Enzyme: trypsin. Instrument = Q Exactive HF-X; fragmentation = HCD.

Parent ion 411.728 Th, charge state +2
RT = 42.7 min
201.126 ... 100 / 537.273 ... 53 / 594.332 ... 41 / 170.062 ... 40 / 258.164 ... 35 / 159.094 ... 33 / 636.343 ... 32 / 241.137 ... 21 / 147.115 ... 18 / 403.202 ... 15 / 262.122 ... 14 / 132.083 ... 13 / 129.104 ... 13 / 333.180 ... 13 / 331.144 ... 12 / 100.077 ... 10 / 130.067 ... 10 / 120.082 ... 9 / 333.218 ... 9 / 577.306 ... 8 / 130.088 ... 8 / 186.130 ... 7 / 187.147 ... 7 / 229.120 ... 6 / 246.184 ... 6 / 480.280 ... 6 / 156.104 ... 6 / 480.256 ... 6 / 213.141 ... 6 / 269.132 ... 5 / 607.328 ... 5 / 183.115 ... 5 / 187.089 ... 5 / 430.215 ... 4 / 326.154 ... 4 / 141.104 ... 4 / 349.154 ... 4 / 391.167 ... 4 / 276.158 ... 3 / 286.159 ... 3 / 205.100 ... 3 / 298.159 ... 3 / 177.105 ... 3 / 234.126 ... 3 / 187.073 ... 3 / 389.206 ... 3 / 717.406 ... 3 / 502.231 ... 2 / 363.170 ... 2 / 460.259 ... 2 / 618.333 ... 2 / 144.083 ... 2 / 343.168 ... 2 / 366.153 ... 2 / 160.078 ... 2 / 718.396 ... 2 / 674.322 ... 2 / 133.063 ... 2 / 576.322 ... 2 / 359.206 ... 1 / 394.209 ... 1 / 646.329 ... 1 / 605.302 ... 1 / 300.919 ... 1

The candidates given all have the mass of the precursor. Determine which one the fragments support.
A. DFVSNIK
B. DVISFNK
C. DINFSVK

C, which is DINFSVK. Matched b and y ions by option: 1 for A, 1 for B and 7 for C.

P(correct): 99%
Assigned peaks: 120.082 F immonium, 129.104 y1-H2O, 130.088 y1-NH3, 147.115 y1, 201.126 a2, 229.120 b2, 246.184 y2, 331.144 int NFS-H2O, 333.218 y3, 343.168 b3, 349.154 int NFS, 480.280 y4, 576.322 y5-H2O, 577.306 y5-NH3, 594.332 y5